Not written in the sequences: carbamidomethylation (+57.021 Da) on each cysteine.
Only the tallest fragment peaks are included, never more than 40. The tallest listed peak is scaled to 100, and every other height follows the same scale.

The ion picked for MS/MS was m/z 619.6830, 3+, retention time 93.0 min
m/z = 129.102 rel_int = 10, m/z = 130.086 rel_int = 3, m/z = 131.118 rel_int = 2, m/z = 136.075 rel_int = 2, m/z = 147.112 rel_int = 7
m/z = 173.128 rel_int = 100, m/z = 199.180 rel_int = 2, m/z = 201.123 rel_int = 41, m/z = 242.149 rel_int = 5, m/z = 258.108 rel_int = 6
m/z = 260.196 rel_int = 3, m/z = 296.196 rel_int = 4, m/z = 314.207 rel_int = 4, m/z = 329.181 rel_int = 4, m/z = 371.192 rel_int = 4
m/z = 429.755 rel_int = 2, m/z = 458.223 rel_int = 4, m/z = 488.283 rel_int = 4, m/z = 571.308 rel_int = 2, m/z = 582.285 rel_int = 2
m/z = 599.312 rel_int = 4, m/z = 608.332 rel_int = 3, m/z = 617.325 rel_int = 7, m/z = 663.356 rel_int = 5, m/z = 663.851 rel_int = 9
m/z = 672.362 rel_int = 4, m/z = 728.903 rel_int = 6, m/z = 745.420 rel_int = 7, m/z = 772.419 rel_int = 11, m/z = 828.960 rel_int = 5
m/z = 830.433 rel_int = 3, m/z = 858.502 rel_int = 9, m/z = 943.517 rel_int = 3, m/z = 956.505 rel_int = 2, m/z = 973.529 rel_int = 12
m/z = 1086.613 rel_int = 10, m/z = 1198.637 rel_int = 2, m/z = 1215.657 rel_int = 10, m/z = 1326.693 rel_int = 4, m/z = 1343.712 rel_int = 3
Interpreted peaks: 147.112 is y1 +K | 260.196 is y2 +L | 488.283 is y4 +NN | 617.325 is y5 +E | 745.420 is y6 +K | 858.502 is y7 +L | 429.755 is y7^2 | 973.529 is y8 +D | 1086.613 is y9 +L | 1215.657 is y10 +E | 608.332 is y10^2 | 1343.712 is y11 +Q | 672.362 is y11^2 | 728.903 is y12^2 +L | 772.419 is y13^2 +S | 828.960 is y14^2 +L | 201.123 is b2 +SL | 314.207 is b3 +L | 129.102 is y1-H2O | 130.086 is y1-NH3 | 599.312 is y5-H2O | 956.505 is y8-NH3 | 1198.637 is y10-NH3 | 1326.693 is y11-NH3 | 663.356 is y11-H2O^2 | 663.851 is y11-NH3^2 | 296.196 is b3-H2O | 173.128 is a2 | 242.149 is internal-LQ | 258.108 is internal-QE | 329.181 is internal-SLQ | 371.192 is internal-LQE | 458.223 is internal-SLQE
Rank 1: SLLSLQELDLKENNLK
Assignment confidence: 99%
Competing matches: none close
Modifications: none; Formula: C81H141N21O28; Monoisotopic mass: 1856.0255 Da; Share of listed intensity explained: 95%; Cleavages seen: 13 of 15; Precursor neutral mass: 1856.027 Da; Order not shown by the fragments: S1-L2

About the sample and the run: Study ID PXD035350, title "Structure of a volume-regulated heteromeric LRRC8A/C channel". The study covers Homo sapiens and Mus musculus. The peptides result from digestion with trypsin. Spectrometer: Orbitrap Exploris 480.